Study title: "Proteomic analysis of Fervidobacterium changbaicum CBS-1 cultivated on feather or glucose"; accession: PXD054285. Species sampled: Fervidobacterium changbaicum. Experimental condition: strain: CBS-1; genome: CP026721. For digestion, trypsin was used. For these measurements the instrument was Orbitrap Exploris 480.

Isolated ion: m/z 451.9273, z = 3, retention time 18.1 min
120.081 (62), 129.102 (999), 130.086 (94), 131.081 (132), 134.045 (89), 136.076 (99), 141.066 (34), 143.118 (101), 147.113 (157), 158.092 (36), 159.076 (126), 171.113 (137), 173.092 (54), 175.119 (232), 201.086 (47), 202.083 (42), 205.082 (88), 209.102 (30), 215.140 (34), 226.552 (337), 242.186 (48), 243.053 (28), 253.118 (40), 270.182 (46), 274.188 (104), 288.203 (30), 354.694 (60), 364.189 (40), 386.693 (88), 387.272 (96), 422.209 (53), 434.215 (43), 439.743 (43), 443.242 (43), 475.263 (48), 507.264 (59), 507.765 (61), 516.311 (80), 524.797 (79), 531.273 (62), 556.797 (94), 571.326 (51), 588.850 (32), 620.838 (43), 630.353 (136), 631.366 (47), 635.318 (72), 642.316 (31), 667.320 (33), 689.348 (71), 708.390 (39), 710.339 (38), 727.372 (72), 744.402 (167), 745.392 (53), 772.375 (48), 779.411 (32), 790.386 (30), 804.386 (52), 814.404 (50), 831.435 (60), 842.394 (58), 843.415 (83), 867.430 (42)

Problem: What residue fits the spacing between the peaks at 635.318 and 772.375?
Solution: Subtraction gives 137.057, which matches the residue mass of histidine (H) (137.059).

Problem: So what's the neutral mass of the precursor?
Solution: 1352.760 Da, found by subtracting 1.00728 from the m/z and multiplying the difference by 3.

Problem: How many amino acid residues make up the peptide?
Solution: 13 amino acid residues.

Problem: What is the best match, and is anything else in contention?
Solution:
  IKVAVAHGM[+15.9949]ANVK, probability 99%

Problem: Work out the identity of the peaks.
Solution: y1-18 at 129.10, y1-17 at 130.09, y1 at 147.11, b2 at 242.19, y7-64(2+) at 354.69, y7(2+) at 386.69, y8(2+) at 422.21, y10-64(2+) at 475.26, y10(2+) at 507.26, y10(2+) iso1 at 507.77, y11-64(2+) at 524.80, y11(2+) at 556.80, y12-64(2+) at 588.85, y12(2+) at 620.84, y6 at 635.32, y7 at 772.38, y8-64 at 779.41, y8 at 843.42

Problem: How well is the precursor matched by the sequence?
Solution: m/z calculated: 451.9272. Resulting error: +0.2 ppm.

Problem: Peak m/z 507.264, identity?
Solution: Peak m/z 507.264 -> y10(2+): the last 10 residues (AVAHGMANVK), charge 2+.

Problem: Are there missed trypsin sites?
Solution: Cleavage was missed after K2, for a total of 1.

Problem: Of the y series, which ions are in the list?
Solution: y1, y6, y7, y8, y10, y11 and y12.